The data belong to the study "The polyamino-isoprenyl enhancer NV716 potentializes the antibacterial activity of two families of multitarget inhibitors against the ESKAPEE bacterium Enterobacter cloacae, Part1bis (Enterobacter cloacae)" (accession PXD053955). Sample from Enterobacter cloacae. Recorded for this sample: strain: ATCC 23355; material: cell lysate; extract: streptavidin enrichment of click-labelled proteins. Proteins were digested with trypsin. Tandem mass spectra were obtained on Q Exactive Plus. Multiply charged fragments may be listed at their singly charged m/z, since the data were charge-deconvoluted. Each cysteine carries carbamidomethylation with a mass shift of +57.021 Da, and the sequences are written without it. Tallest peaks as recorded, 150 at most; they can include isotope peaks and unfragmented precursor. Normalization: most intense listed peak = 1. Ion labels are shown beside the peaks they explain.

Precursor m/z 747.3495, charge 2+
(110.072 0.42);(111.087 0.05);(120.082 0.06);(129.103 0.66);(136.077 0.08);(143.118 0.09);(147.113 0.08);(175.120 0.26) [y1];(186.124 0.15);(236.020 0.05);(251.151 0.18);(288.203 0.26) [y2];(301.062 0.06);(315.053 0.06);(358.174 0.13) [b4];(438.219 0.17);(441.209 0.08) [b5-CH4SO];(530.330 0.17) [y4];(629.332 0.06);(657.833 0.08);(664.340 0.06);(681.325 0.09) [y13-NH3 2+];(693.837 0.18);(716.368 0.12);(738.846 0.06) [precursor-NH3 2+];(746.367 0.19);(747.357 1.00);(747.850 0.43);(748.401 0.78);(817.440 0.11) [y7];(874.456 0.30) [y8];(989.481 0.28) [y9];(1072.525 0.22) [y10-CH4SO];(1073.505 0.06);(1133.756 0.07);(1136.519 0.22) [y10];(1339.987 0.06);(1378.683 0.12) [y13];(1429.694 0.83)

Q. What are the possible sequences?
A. DGGKM(+15.99)DGTADIEIR (99%)